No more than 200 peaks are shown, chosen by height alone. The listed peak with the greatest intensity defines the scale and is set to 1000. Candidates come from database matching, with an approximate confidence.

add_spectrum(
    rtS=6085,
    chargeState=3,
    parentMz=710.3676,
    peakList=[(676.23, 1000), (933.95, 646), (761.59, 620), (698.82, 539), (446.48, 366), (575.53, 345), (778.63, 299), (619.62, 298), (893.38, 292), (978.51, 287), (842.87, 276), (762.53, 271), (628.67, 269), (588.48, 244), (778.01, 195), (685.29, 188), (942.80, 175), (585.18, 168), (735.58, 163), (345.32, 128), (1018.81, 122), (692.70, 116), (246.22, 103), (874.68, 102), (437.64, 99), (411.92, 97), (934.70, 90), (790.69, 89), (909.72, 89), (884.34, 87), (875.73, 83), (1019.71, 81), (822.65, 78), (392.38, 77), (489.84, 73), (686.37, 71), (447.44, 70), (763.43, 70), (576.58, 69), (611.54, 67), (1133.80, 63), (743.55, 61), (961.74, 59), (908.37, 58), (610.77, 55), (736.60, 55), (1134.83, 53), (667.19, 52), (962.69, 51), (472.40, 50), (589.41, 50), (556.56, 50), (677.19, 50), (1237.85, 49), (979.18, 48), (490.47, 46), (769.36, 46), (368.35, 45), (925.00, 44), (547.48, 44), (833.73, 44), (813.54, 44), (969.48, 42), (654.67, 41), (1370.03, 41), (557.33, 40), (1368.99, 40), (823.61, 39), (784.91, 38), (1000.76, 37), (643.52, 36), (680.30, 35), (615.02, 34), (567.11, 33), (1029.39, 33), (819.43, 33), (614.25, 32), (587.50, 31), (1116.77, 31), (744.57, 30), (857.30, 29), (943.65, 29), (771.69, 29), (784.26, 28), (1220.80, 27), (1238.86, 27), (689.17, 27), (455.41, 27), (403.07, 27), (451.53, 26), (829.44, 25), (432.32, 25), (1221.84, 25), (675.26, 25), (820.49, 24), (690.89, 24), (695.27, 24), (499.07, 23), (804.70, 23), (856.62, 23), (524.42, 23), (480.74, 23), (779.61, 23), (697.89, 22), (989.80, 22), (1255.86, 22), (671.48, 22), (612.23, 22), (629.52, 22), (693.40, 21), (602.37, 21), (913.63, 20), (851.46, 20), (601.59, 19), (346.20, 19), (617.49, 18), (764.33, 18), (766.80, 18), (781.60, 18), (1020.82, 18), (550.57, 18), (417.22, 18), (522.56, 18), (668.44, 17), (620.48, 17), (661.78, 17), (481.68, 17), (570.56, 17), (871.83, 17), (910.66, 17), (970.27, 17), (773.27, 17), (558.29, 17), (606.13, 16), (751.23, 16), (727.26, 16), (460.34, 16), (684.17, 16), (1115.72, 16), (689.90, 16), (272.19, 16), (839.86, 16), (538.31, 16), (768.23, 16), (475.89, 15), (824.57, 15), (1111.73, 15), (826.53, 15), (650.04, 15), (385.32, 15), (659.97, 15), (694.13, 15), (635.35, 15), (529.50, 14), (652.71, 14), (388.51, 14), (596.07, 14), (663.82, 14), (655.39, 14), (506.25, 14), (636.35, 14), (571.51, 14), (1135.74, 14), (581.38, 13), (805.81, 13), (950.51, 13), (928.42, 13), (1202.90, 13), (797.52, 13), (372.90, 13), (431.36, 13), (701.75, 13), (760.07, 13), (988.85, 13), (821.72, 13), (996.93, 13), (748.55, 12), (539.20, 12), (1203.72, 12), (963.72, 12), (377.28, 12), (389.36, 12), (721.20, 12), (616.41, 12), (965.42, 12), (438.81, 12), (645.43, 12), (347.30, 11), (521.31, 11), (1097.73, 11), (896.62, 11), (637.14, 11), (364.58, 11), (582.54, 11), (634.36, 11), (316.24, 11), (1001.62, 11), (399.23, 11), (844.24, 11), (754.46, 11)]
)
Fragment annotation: 246.22 -> y2; 345.32 -> y3; 446.48 -> y4; 575.53 -> y5; 761.59 -> y6; 874.68 -> y7; 961.74 -> y8; 1018.81 -> y9; 1133.80 -> y10; 1220.80 -> y11; 392.38 -> b1; 588.48 -> b3; 735.58 -> b4; 822.65 -> b5; 411.92 -> b5^2; 909.72 -> b6; 585.18 -> b9^2; 1255.86 -> b10; 628.67 -> b10^2; 685.29 -> b11^2; 778.01 -> b12^2; 842.87 -> b13^2; 893.38 -> b14^2; 942.80 -> b15^2; 743.55 -> y6-H2O; 856.62 -> y7-H2O; 619.62 -> b10-H2O^2; 676.23 -> b11-H2O^2; 884.34 -> b14-H2O^2; 933.95 -> b15-H2O^2; 447.44 -> y4 M+1; 576.58 -> y5 M+1; 589.41 -> b3 M+1; 736.60 -> b4 M+1; 762.53 -> y6 M+1; 823.61 -> b5 M+1; 910.66 -> b6 M+1; 1019.71 -> y9 M+1; 1134.83 -> y10 M+1; 1221.84 -> y11 M+1
Assignment: [TMTpro]-SPVFSSSDGSLWETVAR
Confidence: confident, 99%
Other possibilities: -
Modified residues: a TMTpro tag on the N-terminus
Calculated mass: 2128.0761 Da
Precursor error: +2.3 ppm
Bonds covered: 14 of 16
Taxon: Homo sapiens
Order not fixed by the main ion series: P2-V3, A16-R17

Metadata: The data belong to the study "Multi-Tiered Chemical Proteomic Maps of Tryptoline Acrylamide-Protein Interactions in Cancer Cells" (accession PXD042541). Derived from Homo sapiens. The sample: strain: Ramos; material: cells. The protein sample was treated with trypsin for digestion. Fragmented using CID. Low-resolution MS/MS; allow 0.5 m/z on fragment masses.